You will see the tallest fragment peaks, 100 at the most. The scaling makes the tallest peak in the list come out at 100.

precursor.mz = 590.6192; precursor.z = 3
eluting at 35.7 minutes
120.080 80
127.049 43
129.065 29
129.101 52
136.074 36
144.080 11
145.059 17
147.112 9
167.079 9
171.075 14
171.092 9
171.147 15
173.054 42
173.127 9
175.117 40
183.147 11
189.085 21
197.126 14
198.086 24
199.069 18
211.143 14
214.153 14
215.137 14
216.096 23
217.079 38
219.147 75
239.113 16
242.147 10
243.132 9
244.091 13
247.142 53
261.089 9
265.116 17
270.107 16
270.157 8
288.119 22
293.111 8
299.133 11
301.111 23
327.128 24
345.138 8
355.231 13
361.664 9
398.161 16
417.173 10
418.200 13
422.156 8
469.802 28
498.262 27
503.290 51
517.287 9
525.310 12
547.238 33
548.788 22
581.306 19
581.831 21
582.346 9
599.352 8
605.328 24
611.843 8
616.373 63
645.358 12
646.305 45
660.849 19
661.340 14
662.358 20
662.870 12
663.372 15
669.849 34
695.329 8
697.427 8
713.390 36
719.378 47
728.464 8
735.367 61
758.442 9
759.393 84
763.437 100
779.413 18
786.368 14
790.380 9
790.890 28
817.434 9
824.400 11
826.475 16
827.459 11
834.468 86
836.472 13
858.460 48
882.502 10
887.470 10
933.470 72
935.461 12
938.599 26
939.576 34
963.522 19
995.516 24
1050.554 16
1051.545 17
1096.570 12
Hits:
1) GDQMELTHVLVENER: confident
Chemical formula: C73H120N22O27S; Monoisotopic mass: 1768.8414 Da; Intensity explained: 26%; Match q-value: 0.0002; Neutral mass: 1768.836 Da; Order not shown by the fragments: G1-D2, N13-E14
Peak assignments: 145.059 (a2); 173.054 (b2); 175.117 (y1); 265.116 (y4-18(2+)); 301.111 (b3); 418.200 (y3); 498.262 (y8(2+)); 547.238 (y4); 548.788 (y9(2+)); 605.328 (y10(2+)); 646.305 (y5); 661.340 (y11-17(2+)); 669.849 (y11(2+)); 735.367 (y12(2+)); 759.393 (y6); 790.890 (y13-17(2+)); 858.460 (y7); 995.516 (y8); 1096.570 (y9)

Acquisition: The proteins underwent trypsin digestion. Fragment spectra were generated by HCD and measured on Orbitrap Exploris 480.